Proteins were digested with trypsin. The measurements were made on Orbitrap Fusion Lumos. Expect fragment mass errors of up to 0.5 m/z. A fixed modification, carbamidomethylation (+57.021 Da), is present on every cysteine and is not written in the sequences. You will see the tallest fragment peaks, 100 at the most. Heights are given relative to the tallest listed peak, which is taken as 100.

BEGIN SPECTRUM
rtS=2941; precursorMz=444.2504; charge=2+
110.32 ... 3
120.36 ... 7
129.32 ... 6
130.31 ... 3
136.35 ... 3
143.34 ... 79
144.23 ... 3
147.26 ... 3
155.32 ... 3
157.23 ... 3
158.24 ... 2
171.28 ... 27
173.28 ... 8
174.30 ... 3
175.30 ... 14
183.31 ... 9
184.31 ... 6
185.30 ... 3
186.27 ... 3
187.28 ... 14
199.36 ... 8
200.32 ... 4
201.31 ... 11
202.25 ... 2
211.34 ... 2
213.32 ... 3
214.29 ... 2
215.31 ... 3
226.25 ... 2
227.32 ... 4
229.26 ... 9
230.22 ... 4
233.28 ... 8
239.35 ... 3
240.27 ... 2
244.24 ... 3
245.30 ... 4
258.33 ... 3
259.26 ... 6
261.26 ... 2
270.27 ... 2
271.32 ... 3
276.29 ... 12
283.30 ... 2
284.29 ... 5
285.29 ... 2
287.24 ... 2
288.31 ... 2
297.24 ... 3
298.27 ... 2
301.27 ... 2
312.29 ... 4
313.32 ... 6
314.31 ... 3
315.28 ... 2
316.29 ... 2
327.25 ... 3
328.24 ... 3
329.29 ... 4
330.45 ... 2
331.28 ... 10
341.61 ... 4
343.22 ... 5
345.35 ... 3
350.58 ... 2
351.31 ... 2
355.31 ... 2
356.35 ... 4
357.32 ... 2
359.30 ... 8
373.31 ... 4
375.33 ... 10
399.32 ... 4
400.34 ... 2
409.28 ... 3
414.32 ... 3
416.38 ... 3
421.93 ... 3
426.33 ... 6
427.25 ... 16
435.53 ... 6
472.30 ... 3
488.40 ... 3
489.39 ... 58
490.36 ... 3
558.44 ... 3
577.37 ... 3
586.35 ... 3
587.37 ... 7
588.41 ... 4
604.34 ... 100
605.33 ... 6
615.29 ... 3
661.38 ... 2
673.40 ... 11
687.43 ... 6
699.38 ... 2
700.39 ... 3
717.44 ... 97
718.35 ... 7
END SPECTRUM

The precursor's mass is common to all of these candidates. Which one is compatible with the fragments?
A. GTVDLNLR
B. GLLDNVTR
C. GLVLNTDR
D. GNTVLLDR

B - GLLDNVTR.

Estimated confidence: 99%
Marked peaks:
| m/z | ion |
|---|---|
| 143.34 | a2+ |
| 157.23 | y1-H2O+ |
| 171.28 | b2+ |
| 175.30 | y1+ |
| 259.26 | y2-NH3+ |
| 276.29 | y2+ |
| 284.29 | b3+ |
| 375.33 | y3+ |
| 399.32 | b4+ |
| 489.39 | y4+ |
| 490.36 | y4+ M+1 |
| 586.35 | y5-H2O+ |
| 604.34 | y5+ |
| 605.33 | y5+ M+1 |
| 717.44 | y6+ |
| 718.35 | y6+ M+1 |